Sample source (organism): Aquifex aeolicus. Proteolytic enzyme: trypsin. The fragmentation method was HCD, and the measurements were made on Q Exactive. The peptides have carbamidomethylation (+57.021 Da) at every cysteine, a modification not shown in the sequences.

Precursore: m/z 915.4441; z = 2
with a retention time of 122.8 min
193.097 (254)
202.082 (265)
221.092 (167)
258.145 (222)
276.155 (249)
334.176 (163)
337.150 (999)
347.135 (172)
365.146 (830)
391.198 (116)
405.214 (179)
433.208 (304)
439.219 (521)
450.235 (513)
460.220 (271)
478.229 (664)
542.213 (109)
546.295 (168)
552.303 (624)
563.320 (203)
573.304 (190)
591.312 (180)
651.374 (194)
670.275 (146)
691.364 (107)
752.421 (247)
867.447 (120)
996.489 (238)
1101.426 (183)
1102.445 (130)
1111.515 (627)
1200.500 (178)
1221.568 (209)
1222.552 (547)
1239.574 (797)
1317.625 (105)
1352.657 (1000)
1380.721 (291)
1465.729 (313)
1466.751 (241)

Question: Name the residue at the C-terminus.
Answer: That is lysine (K).

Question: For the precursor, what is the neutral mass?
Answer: From (m/z − 1.00728) × 2 we get 1828.874 Da.

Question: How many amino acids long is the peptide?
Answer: Residues: 16.

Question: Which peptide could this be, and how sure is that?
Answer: SGGYLLQDEDTVLYEK (0.99)

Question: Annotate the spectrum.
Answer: 193.097 (internal-GY-CO) | 202.082 (b_3+) | 221.092 (internal-GY) | 258.145 (y_2-H2O+) | 276.155 (y_2+) | 334.176 (internal-GYL) | 337.150 (a_4+) | 347.135 (b_4-H2O+) | 365.146 (b_4+) | 391.198 (internal-GGYL) | 439.219 (y_3+) | 450.235 (a_5+) | 460.220 (b_5-H2O+) | 478.229 (b_5+) | 552.303 (y_4+) | 563.320 (a_6+) | 573.304 (b_6-H2O+) | 591.312 (b_6+) | 651.374 (y_5+) | 752.421 (y_6+) | 867.447 (y_7+) | 996.489 (y_8+) | 1111.515 (y_9+) | 1221.568 (y_10-H2O+) | 1222.552 (y_10-NH3+) | 1239.574 (y_10+) | 1352.657 (y_11+) | 1465.729 (y_12+)

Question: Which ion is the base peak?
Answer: It is y_11+ at m/z 1352.657: the last 11 residues (LQDEDTVLYEK), charge 1+.

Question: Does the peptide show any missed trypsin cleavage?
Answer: None.